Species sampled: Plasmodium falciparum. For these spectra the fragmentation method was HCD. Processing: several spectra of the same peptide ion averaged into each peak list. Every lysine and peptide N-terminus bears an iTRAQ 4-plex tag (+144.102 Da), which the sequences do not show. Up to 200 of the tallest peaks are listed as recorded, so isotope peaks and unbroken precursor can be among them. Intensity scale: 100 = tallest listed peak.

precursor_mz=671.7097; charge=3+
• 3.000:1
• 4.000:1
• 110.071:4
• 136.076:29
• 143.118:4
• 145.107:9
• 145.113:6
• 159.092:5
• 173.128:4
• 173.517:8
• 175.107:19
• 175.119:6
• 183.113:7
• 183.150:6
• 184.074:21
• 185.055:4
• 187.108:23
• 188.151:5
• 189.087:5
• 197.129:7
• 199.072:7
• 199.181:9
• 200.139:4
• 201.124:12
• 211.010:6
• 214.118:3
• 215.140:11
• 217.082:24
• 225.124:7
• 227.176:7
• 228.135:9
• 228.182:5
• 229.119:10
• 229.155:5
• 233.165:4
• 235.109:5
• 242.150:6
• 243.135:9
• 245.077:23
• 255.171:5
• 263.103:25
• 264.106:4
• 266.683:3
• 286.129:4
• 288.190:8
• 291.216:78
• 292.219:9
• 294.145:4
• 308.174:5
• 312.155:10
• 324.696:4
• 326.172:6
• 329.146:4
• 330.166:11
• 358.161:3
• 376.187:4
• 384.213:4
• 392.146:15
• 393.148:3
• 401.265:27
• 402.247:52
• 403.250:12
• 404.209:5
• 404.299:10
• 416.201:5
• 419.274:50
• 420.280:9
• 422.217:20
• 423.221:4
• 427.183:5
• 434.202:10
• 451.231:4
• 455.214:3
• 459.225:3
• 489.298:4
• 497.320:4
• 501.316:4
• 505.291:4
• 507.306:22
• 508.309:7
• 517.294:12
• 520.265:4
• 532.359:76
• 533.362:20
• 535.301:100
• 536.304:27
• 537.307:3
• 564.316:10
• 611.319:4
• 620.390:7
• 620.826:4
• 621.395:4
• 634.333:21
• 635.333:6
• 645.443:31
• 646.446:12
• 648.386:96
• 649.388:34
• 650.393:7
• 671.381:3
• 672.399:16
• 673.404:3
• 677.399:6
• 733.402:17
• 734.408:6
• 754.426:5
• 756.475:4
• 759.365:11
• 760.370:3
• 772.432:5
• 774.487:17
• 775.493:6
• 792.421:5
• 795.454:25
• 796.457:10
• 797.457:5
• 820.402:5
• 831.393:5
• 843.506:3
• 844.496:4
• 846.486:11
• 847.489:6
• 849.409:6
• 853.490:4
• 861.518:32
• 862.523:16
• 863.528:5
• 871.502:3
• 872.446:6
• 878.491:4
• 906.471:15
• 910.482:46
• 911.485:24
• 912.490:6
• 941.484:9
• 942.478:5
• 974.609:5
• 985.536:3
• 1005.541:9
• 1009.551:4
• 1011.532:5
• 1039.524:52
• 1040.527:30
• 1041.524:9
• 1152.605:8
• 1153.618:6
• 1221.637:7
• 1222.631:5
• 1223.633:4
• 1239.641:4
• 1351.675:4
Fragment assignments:
291.22 y1 +K
419.27 y2 +Q
532.36 y3 +L
266.68 y3^2
645.44 y4 +L
774.49 y5 +E
861.52 y6 +S
974.61 y7 +L
308.17 b1 +Y
422.22 b2 +N
535.30 b3 +L
648.39 b4 +I
795.45 b5 +F
910.48 b6 +D
1039.52 b7 +E
1152.61 b8 +L
1239.64 b9 +S
401.27 y2-H2O
402.25 y2-NH3
756.48 y5-H2O
843.51 y6-H2O
844.50 y6-NH3
404.21 b2-H2O
517.29 b3-H2O
1221.64 b9-H2O
507.31 a3
620.39 a4
1011.53 a7
173.13 LS-CO internal
183.11 LS-H2O internal
189.09 SE-CO internal
199.07 SE-H2O internal
199.18 LI-CO internal
200.14 NL-CO internal
201.12 LS internal
215.14 EL-CO internal
217.08 SE internal
225.12 EL-H2O internal
227.18 LI internal
228.14 NL internal
235.11 FD-CO internal
242.15 LQ internal
243.14 EL internal
245.08 DE internal
263.10 FD internal
312.16 ELS-H2O internal
330.17 ELS internal
358.16 DEL internal
376.19 IFD internal
392.15 FDE internal
136.08 immonium Y
145.11 intact tag
264.11 FD internal M+1
292.22 y1 M+1
393.15 FDE internal M+1
403.25 y2-NH3 M+1
420.28 y2 M+1
423.22 b2 M+1
508.31 a3 M+1
533.36 y3 M+1
536.30 b3 M+1
537.31 b3 M+2
621.40 a4 M+1
646.45 y4 M+1
649.39 b4 M+1
650.39 b4 M+2
775.49 y5 M+1
796.46 b5 M+1
797.46 b5 M+2
862.52 y6 M+1
863.53 y6 M+2
911.49 b6 M+1
912.49 b6 M+2
1040.53 b7 M+1
1041.52 b7 M+2
1153.62 b8 M+1
1222.63 b9-H2O M+1
1223.63 b9-H2O M+2
Candidate peptides: {"YNLIFDELSELLQK": "99%"}
Modified residues: only the fixed ones; Molecular formula: C88[13C]6H149N19[15N]2O27; Calculated mass: 2012.1074 Da; Matched intensity: 74%; Backbone bonds with an ion: 13 of 13; Order taken from the database: none